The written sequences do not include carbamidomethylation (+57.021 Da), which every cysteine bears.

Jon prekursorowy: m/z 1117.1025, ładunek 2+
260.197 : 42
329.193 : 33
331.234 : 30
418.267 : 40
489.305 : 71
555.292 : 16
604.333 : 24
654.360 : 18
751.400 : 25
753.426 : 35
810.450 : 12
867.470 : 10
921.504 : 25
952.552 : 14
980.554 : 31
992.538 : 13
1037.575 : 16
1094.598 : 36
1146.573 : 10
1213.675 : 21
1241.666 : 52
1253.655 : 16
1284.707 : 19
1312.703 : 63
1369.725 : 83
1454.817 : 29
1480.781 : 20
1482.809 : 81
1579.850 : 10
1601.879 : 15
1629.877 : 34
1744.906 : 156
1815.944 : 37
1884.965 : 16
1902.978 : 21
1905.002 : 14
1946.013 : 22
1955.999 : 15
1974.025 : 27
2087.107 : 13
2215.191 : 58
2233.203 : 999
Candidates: {"ATRPEVVGGLGGFAGLFDASALK": 0.99}
Formula: C101H161N27O30; Mass error: +0.1 ppm; Matched intensity: 96%; Bonds covered: 19 of 22; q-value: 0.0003; Source protein: Phosphoribosylformylglycinamidine cyclo-ligase (purM, A0ABY3Z876); Location: 42-64; Order taken from the database: A1-R3, P4-E5
Assigned peaks: 260.197: y2 | 329.193: b3 | 331.234: y3 | 418.267: y4 | 489.305: y5 | 555.292: b5 | 604.333: y6 | 654.360: b6 | 751.400: y7 | 753.426: b7 | 810.450: b8 | 867.470: b9 | 921.504: y9 | 980.554: b10 | 992.538: y10 | 1037.575: b11 | 1094.598: b12 | 1213.675: a13 | 1241.666: b13 | 1253.655: y13 | 1284.707: a14 | 1312.703: b14 | 1369.725: b15 | 1454.817: a16 | 1480.781: y16 | 1482.809: b16 | 1579.850: y17 | 1601.879: a17 | 1629.877: b17 | 1744.906: b18 | 1815.944: b19 | 1884.965: b20-H2O | 1902.978: b20 | 1905.002: y20 | 1946.013: a21 | 1955.999: b21-H2O | 1974.025: b21 | 2087.107: b22 | 2233.203: precursor

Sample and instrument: Organism of origin: Streptomyces rimosus subsp. rimosus. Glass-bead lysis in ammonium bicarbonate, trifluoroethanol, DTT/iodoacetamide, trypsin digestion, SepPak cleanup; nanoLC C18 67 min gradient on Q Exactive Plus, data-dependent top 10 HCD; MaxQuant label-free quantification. Sample details: material: cells. Digested with trypsin. Where isotope peaks gave a fragment's charge, it was converted to its singly charged m/z.